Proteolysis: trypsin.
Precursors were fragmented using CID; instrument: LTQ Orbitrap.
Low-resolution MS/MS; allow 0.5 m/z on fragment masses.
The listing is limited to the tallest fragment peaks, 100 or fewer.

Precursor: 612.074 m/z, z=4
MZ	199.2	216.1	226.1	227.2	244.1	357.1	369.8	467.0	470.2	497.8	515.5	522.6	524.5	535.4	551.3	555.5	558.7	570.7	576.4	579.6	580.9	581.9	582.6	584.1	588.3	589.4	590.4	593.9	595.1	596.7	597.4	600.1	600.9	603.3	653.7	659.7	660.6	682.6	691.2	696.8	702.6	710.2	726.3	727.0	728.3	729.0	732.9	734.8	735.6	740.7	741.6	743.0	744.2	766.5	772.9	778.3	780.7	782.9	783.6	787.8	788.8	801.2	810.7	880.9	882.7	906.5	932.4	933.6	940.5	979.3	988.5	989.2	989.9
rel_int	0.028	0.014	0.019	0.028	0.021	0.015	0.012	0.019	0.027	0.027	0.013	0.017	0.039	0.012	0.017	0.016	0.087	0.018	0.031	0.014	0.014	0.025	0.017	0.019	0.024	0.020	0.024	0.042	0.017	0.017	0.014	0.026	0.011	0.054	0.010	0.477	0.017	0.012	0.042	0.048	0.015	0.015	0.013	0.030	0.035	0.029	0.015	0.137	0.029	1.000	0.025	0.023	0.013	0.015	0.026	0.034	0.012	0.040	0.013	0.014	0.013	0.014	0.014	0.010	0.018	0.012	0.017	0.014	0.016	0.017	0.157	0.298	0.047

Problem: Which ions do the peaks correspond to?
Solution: {"y(14)++": 782.9, "y(19)++": 988.5, "y(19)+++": 659.7, "y(21)+++ +NE": 740.7, "b(2) +II": 227.2, "b(4) +NE": 470.2, "a(2)": 199.2, "y(21)-H2O+++ or y(21)-NH3+++": 734.8}

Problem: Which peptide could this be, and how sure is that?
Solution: IINEPTAAAIAYGLDKADEGKER
P(correct): 0.99

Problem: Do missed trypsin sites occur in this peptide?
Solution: Count: 2. Location: after K16 and K21.

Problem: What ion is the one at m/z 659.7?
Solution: The annotation at m/z 659.7 is y(19)+++, which stands for the last 19 residues (PTAAAIAYGLDKADEGKER), charge 3+.

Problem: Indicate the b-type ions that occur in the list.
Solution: b2 and b4.